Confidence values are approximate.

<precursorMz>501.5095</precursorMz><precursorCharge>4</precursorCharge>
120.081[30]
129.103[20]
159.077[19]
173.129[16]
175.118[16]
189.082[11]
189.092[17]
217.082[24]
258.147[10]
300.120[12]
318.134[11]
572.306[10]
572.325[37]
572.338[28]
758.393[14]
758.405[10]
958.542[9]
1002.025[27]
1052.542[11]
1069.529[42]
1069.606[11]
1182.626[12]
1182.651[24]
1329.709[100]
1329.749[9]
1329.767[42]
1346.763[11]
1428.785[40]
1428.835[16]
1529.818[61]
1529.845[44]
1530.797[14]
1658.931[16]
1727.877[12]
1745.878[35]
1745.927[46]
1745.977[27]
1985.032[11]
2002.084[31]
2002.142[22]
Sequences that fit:
- TGVSETVFLPREDHLFR - probable, 90%
Elemental formula: C90H139N25O27
Calculated mass: 2002.0272 Da
Mass error: -9.1 ppm
Cleavages seen: 10 of 16
Protein: HLA class II histocompatibility antigen, DR alpha chain (HLA-DRA, P01903)
Location: 155-171
Peaks accounted for:
175.118,y1
572.325,y4
1069.529,y8
1182.626,y9
1329.709,y10
1428.785,y11
1529.818,y12
1658.931,y13
1745.878,y14
159.077,b2
258.147,b3
1052.542,y8-NH3
1727.877,y14-H2O
1002.025,p(2+)
217.082,internal SE
300.120,internal SET-H2O
318.134,internal SET
120.081,imm. F
1530.797,y12+i

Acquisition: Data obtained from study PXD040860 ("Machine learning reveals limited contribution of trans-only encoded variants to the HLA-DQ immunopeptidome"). The sample was sourced from Homo sapiens. Sample conditions: run type: fraction series; strain: IHW09060; material: HLA-homozygous B lymphoblastoid cells; medium: RPMI with 15% fetal bovine serum and sodium pyruvate; extract: HLA-DQ-bound peptides (SPVL3 antibody affinity eluate); fraction: RP-HPLC fraction 23. Protease: none. For these measurements the instrument was TripleTOF 5600.